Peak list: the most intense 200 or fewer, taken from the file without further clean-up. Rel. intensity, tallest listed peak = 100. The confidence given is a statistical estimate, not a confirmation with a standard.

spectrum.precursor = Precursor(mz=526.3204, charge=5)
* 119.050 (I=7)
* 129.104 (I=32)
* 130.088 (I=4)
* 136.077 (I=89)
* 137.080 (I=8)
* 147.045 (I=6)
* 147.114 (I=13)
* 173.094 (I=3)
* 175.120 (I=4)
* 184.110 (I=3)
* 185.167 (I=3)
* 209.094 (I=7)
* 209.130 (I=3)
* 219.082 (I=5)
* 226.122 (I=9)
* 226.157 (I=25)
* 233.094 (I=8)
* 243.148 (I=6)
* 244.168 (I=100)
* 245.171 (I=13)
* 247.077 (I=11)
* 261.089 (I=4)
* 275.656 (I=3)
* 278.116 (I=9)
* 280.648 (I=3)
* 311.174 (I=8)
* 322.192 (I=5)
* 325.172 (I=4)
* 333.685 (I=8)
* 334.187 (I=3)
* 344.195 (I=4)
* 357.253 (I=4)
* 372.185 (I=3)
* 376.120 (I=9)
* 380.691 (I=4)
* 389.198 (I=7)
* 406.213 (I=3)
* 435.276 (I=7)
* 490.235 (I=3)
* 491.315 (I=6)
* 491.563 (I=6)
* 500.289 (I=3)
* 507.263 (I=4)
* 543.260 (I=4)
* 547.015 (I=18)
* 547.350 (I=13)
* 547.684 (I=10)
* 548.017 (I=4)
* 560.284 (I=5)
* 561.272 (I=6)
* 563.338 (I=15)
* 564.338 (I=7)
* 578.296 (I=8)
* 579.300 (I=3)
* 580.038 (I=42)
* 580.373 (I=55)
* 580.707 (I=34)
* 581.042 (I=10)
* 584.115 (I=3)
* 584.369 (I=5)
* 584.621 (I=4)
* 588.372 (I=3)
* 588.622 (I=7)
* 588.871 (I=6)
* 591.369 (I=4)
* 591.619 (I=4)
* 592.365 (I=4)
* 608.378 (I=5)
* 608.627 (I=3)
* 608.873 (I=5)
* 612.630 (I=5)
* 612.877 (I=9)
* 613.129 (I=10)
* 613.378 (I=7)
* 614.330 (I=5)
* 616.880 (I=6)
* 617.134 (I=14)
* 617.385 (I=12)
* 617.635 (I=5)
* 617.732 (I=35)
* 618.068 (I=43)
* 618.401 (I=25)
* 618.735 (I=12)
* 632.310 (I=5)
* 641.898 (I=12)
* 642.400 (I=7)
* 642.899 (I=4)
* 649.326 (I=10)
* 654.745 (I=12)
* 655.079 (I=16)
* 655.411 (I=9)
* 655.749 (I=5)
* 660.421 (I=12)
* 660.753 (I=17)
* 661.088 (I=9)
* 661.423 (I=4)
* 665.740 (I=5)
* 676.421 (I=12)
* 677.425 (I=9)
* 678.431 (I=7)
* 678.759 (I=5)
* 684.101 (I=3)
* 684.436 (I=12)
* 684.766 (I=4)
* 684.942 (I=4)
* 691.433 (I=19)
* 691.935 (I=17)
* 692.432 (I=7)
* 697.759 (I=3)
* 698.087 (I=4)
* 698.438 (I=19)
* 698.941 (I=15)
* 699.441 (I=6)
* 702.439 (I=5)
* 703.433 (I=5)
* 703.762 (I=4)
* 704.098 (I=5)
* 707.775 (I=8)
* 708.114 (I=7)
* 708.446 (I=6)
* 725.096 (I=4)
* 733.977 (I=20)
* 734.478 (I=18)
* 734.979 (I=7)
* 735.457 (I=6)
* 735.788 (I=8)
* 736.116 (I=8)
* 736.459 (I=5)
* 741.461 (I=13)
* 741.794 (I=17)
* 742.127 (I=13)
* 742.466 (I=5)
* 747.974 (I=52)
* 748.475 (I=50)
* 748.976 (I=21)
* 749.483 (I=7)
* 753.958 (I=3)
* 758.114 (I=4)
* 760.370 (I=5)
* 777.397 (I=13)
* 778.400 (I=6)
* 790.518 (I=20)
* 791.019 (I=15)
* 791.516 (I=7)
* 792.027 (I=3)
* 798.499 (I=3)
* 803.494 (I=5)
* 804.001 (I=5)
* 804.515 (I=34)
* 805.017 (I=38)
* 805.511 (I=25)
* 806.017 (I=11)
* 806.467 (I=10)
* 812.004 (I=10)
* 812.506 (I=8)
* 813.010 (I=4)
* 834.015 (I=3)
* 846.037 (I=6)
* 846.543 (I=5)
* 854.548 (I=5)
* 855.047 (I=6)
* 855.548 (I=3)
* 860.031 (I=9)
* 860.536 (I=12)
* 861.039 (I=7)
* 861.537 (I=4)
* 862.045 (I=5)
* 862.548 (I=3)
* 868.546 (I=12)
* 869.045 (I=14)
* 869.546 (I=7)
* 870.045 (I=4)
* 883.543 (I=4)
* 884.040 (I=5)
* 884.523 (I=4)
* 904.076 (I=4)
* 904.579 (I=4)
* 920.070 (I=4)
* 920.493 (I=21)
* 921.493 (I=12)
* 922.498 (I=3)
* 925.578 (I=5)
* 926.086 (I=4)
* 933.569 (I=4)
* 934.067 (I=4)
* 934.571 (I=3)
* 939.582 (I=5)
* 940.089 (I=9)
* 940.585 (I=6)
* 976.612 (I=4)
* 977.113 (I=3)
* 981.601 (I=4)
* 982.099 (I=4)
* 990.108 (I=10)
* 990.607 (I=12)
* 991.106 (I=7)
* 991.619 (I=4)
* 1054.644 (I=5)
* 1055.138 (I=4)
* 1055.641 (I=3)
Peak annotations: 244.168 = y2, 136.077 = Imm-Y, 580.373 = y15^3+ isotope, 618.068 = y16^3+ isotope, 580.038 = y15^3+, 617.732 = y16^3+, 580.707 = y15^3+ 2nd isotope, 129.104 = y1-18, 618.401 = y16^3+ 2nd isotope, 226.157 = y2-18, 547.015 = y14^3+, 741.794 = y20^3+ isotope, 660.753 = y17^3+ isotope, 245.171 = y2 isotope, 147.114 = y1, 742.127 = y20^3+ 2nd isotope, 741.461 = y20^3+, 547.350 = y14^3+ isotope, 777.397 = b7, 660.421 = y17^3+, 618.735 = y16^3+ 3rd isotope, 581.042 = y15^3+ 3rd isotope, 547.684 = y14^3+ 2nd isotope, 278.116 = b2, 661.088 = y17^3+ 2nd isotope, 707.775 = y19^3+, 137.080 = Imm-Y isotope, 578.296 = b5, 708.114 = y19^3+ isotope, 389.198 = b7^2+, 561.272 = b5-17, 778.400 = b7 isotope, 708.446 = y19^3+ 2nd isotope, 632.310 = b6-17, 760.370 = b7-17, 560.284 = b5-18, 742.466 = y20^3+ 3rd isotope, 507.263 = b4, 661.423 = y17^3+ 3rd isotope, 357.253 = y3, 344.195 = NKT internal, 130.088 = y1-17, 261.089 = b2-17, 380.691 = b7-17^2+, 325.172 = b6^2+, 548.017 = y14^3+ 3rd isotope, 406.213 = b3, 579.300 = b5 isotope, 280.648 = b5-18^2+, 684.101 = y18^3+, 490.235 = b4-17
First choice: YNKTAAQIVLRFNIQRGVVVIPK - 0.99
Modifications: none
Precursor mass error: +8.4 ppm
Source protein: Aldo-keto reductase family 1 member D1 (AKR1D1, P51857)

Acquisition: This sample is of Homo sapiens origin. Digestion of the proteins employed trypsin. For these spectra the fragmentation method was HCD.